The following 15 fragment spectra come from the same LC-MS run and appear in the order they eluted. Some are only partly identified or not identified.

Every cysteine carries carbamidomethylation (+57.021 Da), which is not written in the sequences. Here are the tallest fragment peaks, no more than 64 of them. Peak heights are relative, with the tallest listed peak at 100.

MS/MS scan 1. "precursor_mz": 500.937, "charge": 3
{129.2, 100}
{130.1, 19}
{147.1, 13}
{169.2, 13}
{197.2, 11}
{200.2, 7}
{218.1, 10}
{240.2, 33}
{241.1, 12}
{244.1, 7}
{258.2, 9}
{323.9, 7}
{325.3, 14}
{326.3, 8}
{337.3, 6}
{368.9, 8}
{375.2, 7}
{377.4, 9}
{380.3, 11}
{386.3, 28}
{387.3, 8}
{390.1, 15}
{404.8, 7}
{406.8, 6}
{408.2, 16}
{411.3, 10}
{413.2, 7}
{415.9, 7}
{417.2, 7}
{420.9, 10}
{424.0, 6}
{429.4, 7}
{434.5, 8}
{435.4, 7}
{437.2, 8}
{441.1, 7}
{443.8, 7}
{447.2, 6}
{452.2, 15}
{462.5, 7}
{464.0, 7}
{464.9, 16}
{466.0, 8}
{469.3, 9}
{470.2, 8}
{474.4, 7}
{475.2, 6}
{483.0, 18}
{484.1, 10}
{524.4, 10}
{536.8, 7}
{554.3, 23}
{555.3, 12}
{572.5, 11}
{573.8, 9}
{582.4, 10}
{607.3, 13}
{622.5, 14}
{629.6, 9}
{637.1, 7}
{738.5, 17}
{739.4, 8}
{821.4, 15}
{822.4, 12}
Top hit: KEPVKT[+79.9663]PSPAPAAK
Confidence: strong, 90%
Alternatives: KEPVKTPS[+79.9663]PAPAAK [very weak, 5%]
Positional isomers that this scan does not fully resolve.
Intensity explained: 44%
Backbone bonds with an ion: 10 of 13
Assigned peaks (first sequence):
147.1	y1 +K
218.1	y2 +A
386.3	y4 +PA
554.3	y6 +PA
738.5	y8 +PS
524.4	y10++ +KT[+79.9663]
573.8	y11++ +V
622.5	y12++ +P
258.2	b2 +KE
582.4	b5 +PVK
607.3	b11++
129.2	y1-H2O
200.2	y2-H2O
821.4	y9-H3PO4
411.3	y9-H3PO4++
240.2	b2-H2O
387.3	y4 isotope
739.4	y8 isotope

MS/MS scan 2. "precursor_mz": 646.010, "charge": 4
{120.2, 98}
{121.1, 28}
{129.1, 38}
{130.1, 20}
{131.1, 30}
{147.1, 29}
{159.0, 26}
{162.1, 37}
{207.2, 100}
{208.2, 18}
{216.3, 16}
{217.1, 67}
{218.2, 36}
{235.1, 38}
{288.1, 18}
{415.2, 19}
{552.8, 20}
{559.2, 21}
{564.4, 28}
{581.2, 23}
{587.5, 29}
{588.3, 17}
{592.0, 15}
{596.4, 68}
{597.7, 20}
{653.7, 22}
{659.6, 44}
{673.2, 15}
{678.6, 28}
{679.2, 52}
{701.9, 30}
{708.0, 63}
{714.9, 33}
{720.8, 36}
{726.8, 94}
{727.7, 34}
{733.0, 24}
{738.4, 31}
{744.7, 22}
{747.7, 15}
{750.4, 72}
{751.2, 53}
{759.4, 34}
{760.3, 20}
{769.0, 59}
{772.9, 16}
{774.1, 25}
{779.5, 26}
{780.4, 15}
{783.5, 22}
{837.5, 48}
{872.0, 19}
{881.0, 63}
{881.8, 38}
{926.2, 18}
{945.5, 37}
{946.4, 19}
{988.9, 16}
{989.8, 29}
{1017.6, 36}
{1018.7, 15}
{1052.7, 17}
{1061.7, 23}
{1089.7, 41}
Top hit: FSAGSGSESHTESSRSDDEDS[+79.9663]QAK
Confidence: very strong, 99%
Intensity explained: 33%
Backbone bonds with an ion: 3 of 23
Assigned peaks:
147.1	y1 +K
759.4	y21+++
235.1	b2 +FS
129.1	y1-H2O
415.2	y4-H3PO4
653.7	y12-H3PO4++
769.0	y14-H3PO4++
837.5	y15-H3PO4++
881.0	y16-H3PO4++
945.5	y17-H3PO4++
988.9	y18-H3PO4++
1017.6	y19-H3PO4++
217.1	b2-H2O
288.1	b3-H2O
207.2	a2
120.2	imm(F)

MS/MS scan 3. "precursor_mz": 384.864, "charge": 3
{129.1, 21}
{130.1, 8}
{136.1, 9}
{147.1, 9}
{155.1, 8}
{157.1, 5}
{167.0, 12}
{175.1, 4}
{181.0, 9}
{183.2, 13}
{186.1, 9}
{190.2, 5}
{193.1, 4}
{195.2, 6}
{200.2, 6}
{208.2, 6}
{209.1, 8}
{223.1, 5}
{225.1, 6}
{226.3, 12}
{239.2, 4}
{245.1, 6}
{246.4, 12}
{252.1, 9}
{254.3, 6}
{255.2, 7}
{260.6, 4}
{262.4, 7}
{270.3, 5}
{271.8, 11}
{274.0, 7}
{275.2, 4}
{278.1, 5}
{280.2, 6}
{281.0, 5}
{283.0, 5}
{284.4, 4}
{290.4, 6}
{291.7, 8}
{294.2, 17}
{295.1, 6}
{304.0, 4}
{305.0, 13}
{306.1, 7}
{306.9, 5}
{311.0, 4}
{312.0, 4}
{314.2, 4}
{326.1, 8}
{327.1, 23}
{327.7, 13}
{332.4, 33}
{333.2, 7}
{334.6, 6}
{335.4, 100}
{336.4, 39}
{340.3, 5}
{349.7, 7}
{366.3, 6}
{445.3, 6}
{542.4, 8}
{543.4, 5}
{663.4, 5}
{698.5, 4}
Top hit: ENISS[+79.9663]PLGKK
Confidence: weak, 60%
Alternatives: ENIS[+79.9663]SPLGKK [weak, 40%]
Positional isomers that this scan does not fully resolve.
Assigned peaks (first sequence):
147.1	y1 +K
332.4	y3 +GK
445.3	y4 +L
542.4	y5 +P
271.8	y5++
129.1	y1-H2O

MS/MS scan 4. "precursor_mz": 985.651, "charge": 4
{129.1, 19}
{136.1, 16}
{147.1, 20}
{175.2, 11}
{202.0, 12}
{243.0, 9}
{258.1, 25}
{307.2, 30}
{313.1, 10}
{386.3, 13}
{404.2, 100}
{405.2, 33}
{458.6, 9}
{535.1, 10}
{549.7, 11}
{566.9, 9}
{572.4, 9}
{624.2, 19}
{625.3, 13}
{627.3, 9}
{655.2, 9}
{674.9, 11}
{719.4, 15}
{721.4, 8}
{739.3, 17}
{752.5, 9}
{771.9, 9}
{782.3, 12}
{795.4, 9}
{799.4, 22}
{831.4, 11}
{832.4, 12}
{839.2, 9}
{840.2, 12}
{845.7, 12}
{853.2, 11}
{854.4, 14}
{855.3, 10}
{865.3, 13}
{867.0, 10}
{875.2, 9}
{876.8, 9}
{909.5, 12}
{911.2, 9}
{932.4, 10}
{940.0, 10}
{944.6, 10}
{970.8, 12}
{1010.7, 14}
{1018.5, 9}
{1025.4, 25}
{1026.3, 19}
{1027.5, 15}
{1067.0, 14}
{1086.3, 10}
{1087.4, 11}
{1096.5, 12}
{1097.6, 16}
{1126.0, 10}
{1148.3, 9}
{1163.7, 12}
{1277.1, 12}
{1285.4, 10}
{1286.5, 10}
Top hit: NRDAVTEGKSLEGDLT[+79.9663]PEEEEEY[+79.9663]FIECDDDM[+15.9949]K
Confidence: very weak, 30%
Alternatives: NRDAVTEGKS[+79.9663]LEGDLTPEEEEEY[+79.9663]FIECDDDM[+15.9949]K [very weak, 30%]; NRDAVT[+79.9663]EGKSLEGDLTPEEEEEY[+79.9663]FIECDDDM[+15.9949]K [very weak, 20%]
Positional isomers that this scan does not fully resolve.
Assigned peaks (first sequence):
147.1	y1 +K
799.4	y6
1087.4	y16++
136.1	b2++ +NR
386.3	b3 +D
932.4	b17++
1126.0	b20++ +EEE
129.1	y1-H2O
782.3	y6-NH3

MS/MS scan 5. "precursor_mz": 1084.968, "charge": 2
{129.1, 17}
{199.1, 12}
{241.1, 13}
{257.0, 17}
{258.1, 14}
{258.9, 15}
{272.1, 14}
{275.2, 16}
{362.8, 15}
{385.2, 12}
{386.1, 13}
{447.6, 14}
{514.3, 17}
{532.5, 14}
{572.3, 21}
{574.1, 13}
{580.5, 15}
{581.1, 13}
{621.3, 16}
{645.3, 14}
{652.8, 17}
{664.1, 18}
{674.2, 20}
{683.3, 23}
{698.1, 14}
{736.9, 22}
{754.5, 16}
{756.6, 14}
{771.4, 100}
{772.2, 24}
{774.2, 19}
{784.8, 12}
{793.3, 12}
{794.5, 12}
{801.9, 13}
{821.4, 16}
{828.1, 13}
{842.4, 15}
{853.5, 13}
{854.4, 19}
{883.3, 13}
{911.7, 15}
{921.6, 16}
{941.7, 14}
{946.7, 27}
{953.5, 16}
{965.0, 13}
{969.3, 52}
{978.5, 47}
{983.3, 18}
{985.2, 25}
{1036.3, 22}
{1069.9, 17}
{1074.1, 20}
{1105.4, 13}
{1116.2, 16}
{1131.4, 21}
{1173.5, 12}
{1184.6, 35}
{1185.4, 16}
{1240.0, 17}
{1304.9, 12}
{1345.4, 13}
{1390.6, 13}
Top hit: T[+79.9663]RDSITSSSTTT[+79.9663]PPSSQQK
Confidence: very weak, 30%
Alternatives: T[+79.9663]RDSITSSS[+79.9663]TTTPPSSQQK [very weak, 5%]; T[+79.9663]RDSITSSST[+79.9663]TTPPSSQQK [very weak, 5%]; T[+79.9663]RDSITS[+79.9663]SSTTTPPSSQQK [very weak, 5%]
Positional isomers that this scan does not fully resolve.
Assigned peaks (first sequence):
275.2	y2 +QK
674.2	y6
771.4	y7 +P
621.3	y11++
1116.2	b10
257.0	y2-H2O
385.2	y3-H2O
386.1	y3-NH3
854.4	y8-H3PO4

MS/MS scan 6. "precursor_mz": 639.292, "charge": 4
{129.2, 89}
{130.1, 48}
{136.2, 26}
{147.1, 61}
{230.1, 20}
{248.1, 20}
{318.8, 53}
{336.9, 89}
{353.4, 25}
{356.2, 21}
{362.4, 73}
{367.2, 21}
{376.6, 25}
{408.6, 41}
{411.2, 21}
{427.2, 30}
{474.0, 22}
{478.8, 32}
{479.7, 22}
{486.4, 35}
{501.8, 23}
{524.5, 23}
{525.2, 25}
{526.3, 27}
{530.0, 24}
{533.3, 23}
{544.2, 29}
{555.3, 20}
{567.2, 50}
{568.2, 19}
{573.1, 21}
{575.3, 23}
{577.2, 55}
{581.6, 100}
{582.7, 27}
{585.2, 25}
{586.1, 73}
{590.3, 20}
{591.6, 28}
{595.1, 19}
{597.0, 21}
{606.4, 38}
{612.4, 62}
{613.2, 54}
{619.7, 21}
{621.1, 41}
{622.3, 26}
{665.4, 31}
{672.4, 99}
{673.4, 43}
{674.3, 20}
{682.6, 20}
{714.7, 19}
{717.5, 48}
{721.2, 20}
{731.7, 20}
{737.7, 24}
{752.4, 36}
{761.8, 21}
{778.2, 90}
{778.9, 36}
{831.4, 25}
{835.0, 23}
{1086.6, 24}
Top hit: ETERS[+79.9663]PSSS[+79.9663]PIHNATKPEEAVK
Confidence: weak, 45%
Alternatives: ETERS[+79.9663]PS[+79.9663]SSPIHNATKPEEAVK [very weak, 15%]; ETERS[+79.9663]PSS[+79.9663]SPIHNATKPEEAVK [very weak, 10%]; ETERSPSS[+79.9663]S[+79.9663]PIHNATKPEEAVK [very weak, 10%]
Positional isomers that this scan does not fully resolve.
Assigned peaks (first sequence):
147.1	y1 +K
575.3	y5
672.4	y6 +P
336.9	y6++
1086.6	y10
612.4	y11++ +H
408.6	y11+++
717.5	y13++ +PI
478.8	y13+++
129.2	y1-H2O
585.2	b5-H3PO4
673.4	y6 isotope

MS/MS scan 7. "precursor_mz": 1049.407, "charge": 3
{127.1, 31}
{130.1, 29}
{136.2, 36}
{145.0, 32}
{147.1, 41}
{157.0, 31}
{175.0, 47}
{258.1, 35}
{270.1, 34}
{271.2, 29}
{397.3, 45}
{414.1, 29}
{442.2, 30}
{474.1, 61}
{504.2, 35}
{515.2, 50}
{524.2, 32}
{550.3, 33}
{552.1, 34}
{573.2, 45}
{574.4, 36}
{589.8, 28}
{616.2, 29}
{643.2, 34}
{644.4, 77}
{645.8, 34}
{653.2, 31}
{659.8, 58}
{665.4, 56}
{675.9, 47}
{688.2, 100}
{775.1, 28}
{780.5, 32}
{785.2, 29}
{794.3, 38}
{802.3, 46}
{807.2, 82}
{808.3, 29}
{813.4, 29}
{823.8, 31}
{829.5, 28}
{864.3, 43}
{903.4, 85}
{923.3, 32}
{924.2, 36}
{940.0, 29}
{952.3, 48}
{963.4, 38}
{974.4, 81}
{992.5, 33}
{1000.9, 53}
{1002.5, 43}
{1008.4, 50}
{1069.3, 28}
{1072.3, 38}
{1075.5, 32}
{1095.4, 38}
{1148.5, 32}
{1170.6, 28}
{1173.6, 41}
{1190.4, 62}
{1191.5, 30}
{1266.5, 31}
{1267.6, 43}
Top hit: DERNEYGSGSGNGSGSGSCDTATNDS[+79.9663]DLEK
Confidence: very strong, 98%
Intensity explained: 31%
Backbone bonds with an ion: 10 of 29
Assigned peaks:
147.1	y1 +K
504.2	y4 +DLE
1072.3	y9
1173.6	y10 +T
1170.6	y24++
515.2	b4
258.1	b4++
807.2	b6 +EY
864.3	b7 +G
1008.4	b9 +SG
1095.4	b10 +S
1266.5	b12 +GN
130.1	y1-NH3
802.3	y7-H3PO4
903.4	y8-H3PO4
1075.5	y10-H3PO4
616.2	a5
136.2	imm(Y)
808.3	b6 isotope

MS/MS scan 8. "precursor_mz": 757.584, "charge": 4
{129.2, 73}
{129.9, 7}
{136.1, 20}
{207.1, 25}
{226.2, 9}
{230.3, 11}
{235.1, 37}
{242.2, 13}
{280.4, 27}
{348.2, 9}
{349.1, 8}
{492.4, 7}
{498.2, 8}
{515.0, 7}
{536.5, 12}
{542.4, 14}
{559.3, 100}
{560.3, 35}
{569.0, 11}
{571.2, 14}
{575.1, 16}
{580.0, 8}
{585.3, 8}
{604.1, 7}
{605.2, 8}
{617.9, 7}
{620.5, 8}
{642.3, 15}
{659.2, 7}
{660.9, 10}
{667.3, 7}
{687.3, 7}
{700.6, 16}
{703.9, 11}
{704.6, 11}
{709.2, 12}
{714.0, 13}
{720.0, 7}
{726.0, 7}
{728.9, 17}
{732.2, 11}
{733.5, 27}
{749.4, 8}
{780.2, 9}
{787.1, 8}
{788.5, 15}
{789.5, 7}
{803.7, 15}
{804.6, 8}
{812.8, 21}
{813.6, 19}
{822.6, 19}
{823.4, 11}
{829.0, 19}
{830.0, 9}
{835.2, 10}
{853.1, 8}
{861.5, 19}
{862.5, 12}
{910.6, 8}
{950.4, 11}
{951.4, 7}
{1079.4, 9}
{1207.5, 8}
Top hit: AYIKEDDDEKPQS[+79.9663]GDETS[+79.9663]ATKPLSSR
Confidence: weak, 45%
Alternatives: AYIKEDDDEKPQS[+79.9663]GDET[+79.9663]SATKPLSSR [very weak, 35%]; AYIKEDDDEKPQSGDET[+79.9663]S[+79.9663]ATKPLSSR [very weak, 10%]
Positional isomers that this scan does not fully resolve.
Assigned peaks (first sequence):
559.3	y5
280.4	y5++
687.3	y6 +K
788.5	y7 +T
235.1	b2 +AY
348.2	b3 +I
605.2	b5 +KE
835.2	b7 +DD
950.4	b8 +D
1079.4	b9 +E
1207.5	b10 +K
829.0	b14++
580.0	y11-H3PO4++
749.4	y14-H3PO4++
617.9	y17-H3PO4+++
780.2	b14-H3PO4++
207.1	a2
733.5	p-H3PO4++++
136.1	imm(Y)
560.3	y5 isotope
789.5	y7 isotope
951.4	b8 isotope

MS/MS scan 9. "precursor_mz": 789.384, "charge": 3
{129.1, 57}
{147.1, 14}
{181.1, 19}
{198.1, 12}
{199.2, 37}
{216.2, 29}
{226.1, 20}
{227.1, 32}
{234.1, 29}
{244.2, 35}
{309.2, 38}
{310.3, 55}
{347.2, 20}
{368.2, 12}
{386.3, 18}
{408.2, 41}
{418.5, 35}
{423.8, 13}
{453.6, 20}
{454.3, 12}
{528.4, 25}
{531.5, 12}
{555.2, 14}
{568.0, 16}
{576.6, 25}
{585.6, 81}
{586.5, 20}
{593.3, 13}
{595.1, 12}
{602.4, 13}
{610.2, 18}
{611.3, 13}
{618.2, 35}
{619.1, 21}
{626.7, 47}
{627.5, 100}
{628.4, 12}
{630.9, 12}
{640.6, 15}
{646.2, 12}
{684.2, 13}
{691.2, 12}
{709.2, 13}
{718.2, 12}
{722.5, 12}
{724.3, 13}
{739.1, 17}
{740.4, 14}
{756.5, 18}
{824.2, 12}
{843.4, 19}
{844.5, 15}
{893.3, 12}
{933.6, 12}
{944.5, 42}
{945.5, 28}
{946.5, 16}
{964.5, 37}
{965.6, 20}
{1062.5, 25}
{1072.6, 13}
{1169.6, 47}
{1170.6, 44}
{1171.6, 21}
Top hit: SKTS[+79.9663]PIISTAHTPQQVAQS[+79.9663]PK
Confidence: weak, 60%
Alternatives: SKTSPIISTAHT[+79.9663]PQQVAQS[+79.9663]PK [very weak, 15%]; SKTSPIIS[+79.9663]TAHTPQQVAQS[+79.9663]PK [very weak, 5%]; SKTSPIIST[+79.9663]AHTPQQVAQS[+79.9663]PK [very weak, 5%]
Positional isomers that this scan does not fully resolve.
Assigned peaks (first sequence):
147.1	y1 +K
244.2	y2 +P
709.2	y6
1062.5	y9 +PQQ
684.2	y18+++
216.2	b2 +SK
602.4	b11++
129.1	y1-H2O
226.1	y2-H2O
964.5	y9-H3PO4
198.1	b2-H2O
199.2	b2-NH3
386.3	b4-H3PO4
593.3	y5-NH3 or b11-H2O++
610.2	y5 or b17+++
893.3	y17-H3PO4++ or y16++

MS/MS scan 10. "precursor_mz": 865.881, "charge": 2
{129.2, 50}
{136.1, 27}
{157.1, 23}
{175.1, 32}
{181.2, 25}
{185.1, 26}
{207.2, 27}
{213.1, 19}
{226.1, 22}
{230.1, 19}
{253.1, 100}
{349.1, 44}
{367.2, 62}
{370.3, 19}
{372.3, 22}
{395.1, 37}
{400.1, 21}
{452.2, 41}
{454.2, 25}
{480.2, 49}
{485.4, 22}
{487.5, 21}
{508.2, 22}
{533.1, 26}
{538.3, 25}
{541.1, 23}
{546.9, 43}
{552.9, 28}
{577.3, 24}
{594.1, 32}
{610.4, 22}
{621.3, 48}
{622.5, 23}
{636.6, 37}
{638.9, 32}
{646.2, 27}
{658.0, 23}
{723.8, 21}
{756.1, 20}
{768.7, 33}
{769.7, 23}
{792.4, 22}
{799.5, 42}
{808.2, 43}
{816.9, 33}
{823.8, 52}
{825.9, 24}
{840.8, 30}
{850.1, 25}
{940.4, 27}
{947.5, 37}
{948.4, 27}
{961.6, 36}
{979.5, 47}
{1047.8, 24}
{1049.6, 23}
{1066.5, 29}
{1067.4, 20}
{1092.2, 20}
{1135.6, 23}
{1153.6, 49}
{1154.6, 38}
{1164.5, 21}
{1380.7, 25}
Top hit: HDNLSSSS[+79.9663]SDIIYGR
Confidence: weak, 55%
Alternatives: HDNLSSSSS[+79.9663]DIIYGR [very weak, 20%]; HDNLSSS[+79.9663]SSDIIYGR [very weak, 15%]; HDNLSS[+79.9663]SSSDIIYGR [very weak, 5%]
Positional isomers that this scan does not fully resolve.
Assigned peaks (first sequence):
175.1	y1 +R
395.1	y3 +YG
508.2	y4 +I
621.3	y5 +I
1164.5	y10
253.1	b2 +HD
367.2	b3 +N
480.2	b4 +L
157.1	y1-H2O
979.5	y9-H3PO4
1066.5	y10-H3PO4
1153.6	y11-H3PO4
577.3	y11-H3PO4++
1380.7	y13-H3PO4
349.1	b3-H2O
452.2	a4
816.9	p-H3PO4++
136.1	imm(Y)
1067.4	y10-H3PO4 isotope
1154.6	y11-H3PO4 isotope

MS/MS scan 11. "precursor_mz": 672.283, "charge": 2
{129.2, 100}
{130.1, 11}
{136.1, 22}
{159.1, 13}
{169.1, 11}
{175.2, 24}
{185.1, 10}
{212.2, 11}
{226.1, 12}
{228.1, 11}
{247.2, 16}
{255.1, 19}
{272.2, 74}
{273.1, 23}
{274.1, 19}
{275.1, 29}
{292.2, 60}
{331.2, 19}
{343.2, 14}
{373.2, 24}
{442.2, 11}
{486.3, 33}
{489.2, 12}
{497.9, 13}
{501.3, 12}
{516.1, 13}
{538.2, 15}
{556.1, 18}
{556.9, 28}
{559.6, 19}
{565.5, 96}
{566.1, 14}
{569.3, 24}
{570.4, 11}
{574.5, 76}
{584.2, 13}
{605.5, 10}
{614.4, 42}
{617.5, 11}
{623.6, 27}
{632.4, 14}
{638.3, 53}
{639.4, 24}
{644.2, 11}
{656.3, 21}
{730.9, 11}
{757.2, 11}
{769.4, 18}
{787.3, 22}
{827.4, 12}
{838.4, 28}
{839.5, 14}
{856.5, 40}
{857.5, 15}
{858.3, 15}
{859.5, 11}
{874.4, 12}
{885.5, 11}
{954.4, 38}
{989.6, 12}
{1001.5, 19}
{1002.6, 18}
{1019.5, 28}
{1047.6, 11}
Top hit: KYS[+79.9663]MST[+79.9663]LTPR
Confidence: weak, 50%
Alternatives: KYS[+79.9663]MS[+79.9663]TLTPR [weak, 40%]; KYS[+79.9663]MSTLT[+79.9663]PR [very weak, 5%]
Positional isomers that this scan does not fully resolve.
Assigned peaks (first sequence):
175.2	y1 +R
272.2	y2 +P
373.2	y3 +T
486.3	y4 +L
885.5	y7 +MST[+79.9663]
292.2	b2 +KY
858.3	b6
569.3	y5-H3PO4
656.3	y6-H3PO4
954.4	y8-H3PO4
275.1	b2-NH3
442.2	b3-NH3
623.6	p-H3PO4++
136.1	imm(Y)
570.4	y5-H3PO4 isotope
859.5	b6 isotope

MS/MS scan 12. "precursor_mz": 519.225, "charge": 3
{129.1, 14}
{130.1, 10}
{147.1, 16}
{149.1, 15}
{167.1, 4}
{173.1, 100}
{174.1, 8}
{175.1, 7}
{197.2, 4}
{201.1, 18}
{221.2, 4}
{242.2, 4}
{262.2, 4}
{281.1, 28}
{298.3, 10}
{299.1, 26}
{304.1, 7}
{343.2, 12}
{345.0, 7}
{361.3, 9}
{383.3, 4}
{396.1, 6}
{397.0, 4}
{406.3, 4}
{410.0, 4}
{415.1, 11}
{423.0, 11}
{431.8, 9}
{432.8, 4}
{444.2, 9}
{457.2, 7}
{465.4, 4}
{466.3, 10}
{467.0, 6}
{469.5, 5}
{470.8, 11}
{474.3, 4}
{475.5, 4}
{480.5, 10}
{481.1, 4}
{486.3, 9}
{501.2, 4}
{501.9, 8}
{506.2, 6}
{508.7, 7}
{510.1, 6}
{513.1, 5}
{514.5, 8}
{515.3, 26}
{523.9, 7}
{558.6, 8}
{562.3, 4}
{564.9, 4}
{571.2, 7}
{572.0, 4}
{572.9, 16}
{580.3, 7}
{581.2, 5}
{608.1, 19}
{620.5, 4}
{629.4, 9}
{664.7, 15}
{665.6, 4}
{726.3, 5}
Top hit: SLLDS[+79.9663]PHDTS[+79.9663]PVK
Confidence: strong, 90%
Alternatives: SLLDS[+79.9663]PHDT[+79.9663]SPVK [very weak, 5%]
Positional isomers that this scan does not fully resolve.
Intensity explained: 33%
Backbone bonds with an ion: 5 of 12
Assigned peaks (first sequence):
147.1	y1 +K
343.2	y3 +PV
726.3	y6 +DTS[+79.9663]
415.1	y10+++
201.1	b2 +SL
129.1	y1-H2O
572.9	y10-H3PO4++
629.4	y11-H3PO4++
298.3	b6-H3PO4++
173.1	a2

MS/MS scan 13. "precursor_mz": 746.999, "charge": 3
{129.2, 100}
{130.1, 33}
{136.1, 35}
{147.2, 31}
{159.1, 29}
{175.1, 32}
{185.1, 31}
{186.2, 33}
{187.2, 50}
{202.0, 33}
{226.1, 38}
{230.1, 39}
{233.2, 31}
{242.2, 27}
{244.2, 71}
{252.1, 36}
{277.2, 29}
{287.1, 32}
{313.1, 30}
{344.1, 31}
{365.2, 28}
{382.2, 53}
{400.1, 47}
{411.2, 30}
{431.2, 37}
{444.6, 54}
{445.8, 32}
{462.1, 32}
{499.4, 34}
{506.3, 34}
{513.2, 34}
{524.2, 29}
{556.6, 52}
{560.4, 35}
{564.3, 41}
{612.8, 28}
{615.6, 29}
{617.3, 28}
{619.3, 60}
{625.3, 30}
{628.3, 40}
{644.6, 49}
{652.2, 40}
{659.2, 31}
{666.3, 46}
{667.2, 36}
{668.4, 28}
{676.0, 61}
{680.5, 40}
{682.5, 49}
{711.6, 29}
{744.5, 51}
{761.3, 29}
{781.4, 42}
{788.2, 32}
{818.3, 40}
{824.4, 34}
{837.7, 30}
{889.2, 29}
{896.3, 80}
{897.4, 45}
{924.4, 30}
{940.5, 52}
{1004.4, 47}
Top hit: TKFEIGESGGNDPYM[+15.9949]VSS[+79.9663]PK
Confidence: very strong, 98%
Intensity explained: 16%
Backbone bonds with an ion: 8 of 19
Assigned peaks:
147.2	y1 +K
244.2	y2 +P
411.2	y3 +S[+79.9663]
1004.4	y8
617.3	y10++ +ND
230.1	b2 +TK
506.3	b4 +FE
619.3	b5 +I
625.3	y12-H3PO4++
136.1	imm(Y)

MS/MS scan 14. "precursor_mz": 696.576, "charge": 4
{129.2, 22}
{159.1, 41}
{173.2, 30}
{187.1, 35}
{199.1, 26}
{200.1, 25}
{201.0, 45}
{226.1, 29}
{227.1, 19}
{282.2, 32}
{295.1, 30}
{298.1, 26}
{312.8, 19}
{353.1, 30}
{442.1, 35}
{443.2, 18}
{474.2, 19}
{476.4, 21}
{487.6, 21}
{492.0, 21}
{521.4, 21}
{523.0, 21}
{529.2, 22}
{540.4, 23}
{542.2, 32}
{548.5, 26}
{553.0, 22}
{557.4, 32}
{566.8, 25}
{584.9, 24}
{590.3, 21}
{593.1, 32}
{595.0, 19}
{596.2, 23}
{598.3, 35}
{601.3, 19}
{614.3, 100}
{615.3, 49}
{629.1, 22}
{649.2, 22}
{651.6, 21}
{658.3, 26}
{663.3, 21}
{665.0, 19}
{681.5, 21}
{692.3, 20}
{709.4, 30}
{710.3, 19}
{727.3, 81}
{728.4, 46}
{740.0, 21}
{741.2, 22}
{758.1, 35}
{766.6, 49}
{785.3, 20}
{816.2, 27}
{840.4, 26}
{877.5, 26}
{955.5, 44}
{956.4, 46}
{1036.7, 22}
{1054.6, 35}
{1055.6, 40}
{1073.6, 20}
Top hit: VSLSS[+79.9663]PKS[+79.9663]PQENDTVVDILGDAHSK
Confidence: weak, 45%
Alternatives: VSLSSPKS[+79.9663]PQENDT[+79.9663]VVDILGDAHSK [very weak, 25%]; VSLS[+79.9663]SPKS[+79.9663]PQENDTVVDILGDAHSK [very weak, 10%]; VSLSS[+79.9663]PKSPQENDT[+79.9663]VVDILGDAHSK [very weak, 10%]
Positional isomers that this scan does not fully resolve.
Assigned peaks (first sequence):
442.1	y4
557.4	y5 +D
614.3	y6 +G
727.3	y7 +L
840.4	y8 +I
955.5	y9 +D
1054.6	y10 +V
187.1	b2 +VS
129.2	y1-H2O
596.2	y6-H2O
709.4	y7-H2O
282.2	b3-H2O
681.5	b7-H3PO4
1073.6	b10-H3PO4
159.1	a2
816.2	b14++ or b15-H3PO4++
1036.7	b19-H3PO4++ or y10-H2O
692.3	p-H2O++++
615.3	y6 isotope
728.4	y7 isotope

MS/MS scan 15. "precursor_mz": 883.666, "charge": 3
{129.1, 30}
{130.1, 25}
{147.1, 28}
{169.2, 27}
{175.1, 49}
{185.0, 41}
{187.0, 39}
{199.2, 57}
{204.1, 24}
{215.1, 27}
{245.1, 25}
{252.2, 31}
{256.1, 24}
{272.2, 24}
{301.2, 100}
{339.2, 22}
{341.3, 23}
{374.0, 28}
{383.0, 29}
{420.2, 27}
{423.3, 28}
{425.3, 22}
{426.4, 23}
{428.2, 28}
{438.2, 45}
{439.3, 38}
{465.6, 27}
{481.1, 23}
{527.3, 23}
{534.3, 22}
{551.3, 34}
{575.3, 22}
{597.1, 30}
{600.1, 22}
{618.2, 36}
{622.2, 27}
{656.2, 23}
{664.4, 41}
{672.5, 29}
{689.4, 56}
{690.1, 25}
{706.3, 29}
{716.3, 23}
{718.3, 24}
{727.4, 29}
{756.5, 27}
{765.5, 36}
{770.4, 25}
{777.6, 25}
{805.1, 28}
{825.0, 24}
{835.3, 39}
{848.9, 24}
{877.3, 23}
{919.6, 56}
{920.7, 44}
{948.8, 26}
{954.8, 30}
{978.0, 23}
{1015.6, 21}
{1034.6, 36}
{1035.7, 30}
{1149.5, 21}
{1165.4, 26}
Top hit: DS[+79.9663]SNSEDS[+79.9663]EDEEMDGPTLLHPGK
Confidence: very weak, 30%
Alternatives: DS[+79.9663]SNS[+79.9663]EDSEDEEMDGPTLLHPGK [very weak, 30%]; DSSNS[+79.9663]EDS[+79.9663]EDEEMDGPTLLHPGK [very weak, 10%]; DSS[+79.9663]NSEDS[+79.9663]EDEEMDGPTLLHPGK [very weak, 10%]
Positional isomers that this scan does not fully resolve.
Assigned peaks (first sequence):
147.1	y1 +K
204.1	y2 +G
301.2	y3 +P
438.2	y4 +H
551.3	y5 +L
664.4	y6 +L
765.5	y7 +T
919.6	y9 +GP
1034.6	y10 +D
129.1	y1-H2O
534.3	y5-NH3
185.0	b2-H3PO4
272.2	b3-H3PO4
1035.7	y10 isotope

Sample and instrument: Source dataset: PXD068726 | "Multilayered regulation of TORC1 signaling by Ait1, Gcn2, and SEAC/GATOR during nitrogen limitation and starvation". Taxonomy: Saccharomyces cerevisiae. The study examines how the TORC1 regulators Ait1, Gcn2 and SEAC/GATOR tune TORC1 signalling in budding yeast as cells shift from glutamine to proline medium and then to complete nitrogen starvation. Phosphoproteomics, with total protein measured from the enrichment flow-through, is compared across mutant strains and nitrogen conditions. The enzyme used for digestion was trypsin. Acquired on Orbitrap Fusion Lumos. Low-resolution MS/MS; allow 0.5 m/z on fragment masses.